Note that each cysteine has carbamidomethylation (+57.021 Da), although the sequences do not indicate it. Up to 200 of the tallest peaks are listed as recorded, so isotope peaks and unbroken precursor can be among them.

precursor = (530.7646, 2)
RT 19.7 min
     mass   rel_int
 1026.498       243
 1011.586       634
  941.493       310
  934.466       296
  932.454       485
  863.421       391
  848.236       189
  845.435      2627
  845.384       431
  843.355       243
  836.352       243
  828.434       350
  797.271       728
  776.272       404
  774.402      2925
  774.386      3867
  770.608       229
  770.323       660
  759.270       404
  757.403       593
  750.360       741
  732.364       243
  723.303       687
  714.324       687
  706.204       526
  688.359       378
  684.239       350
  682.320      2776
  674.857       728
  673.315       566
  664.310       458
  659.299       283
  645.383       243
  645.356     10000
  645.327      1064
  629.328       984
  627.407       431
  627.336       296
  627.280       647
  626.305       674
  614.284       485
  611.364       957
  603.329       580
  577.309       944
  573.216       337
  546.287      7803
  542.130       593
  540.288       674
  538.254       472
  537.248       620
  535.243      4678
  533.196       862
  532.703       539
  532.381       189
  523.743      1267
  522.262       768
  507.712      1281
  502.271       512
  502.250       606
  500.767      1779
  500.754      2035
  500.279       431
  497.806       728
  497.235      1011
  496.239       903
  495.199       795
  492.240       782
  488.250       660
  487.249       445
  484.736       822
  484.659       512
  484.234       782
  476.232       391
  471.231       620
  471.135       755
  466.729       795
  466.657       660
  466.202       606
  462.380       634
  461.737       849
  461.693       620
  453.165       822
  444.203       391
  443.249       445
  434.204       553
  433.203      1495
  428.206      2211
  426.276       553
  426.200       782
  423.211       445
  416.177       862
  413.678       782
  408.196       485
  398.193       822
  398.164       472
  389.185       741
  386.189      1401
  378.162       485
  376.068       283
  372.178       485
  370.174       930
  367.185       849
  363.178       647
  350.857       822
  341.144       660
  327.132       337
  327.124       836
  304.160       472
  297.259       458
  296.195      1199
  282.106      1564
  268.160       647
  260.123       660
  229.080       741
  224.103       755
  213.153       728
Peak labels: y2 = 304.16 | int(IEE) = 372.18 | b5-H2O = 398.16 | b5 = 416.18 | y3 = 433.20 | y3 isotope = 434.20 | y8^2+ = 466.73 | b6-H2O = 497.24 | y9^2+ = 502.25 | prec-NH3^2+ = 522.26 | y4 = 546.29 | y5-H2O = 627.34 | y5 = 645.36 | y6 = 774.40 | y7 = 845.44 | y8 = 932.45
Peptide: GASAEVIEER (99%)
Modified residues: none; Calculated monoisotopic mass: 1059.5197 Da; Error: -4.7 ppm; Share of listed intensity explained: 29%; Cleavages seen: 8 of 9; Organism: Caulobacter vibrioides; Observed mass: 1059.515 Da; Order not shown by the fragments: E9-R10

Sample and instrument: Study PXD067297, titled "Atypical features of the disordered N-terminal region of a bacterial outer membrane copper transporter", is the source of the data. Sample organism: Caulobacter vibrioides NA1000. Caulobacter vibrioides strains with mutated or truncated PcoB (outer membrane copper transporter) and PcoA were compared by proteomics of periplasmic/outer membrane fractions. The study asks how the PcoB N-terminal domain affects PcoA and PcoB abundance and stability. The sample: strain: NA1000; medium: PYE. Proteolysis was carried out with trypsin. Spectra from timsTOF Pro.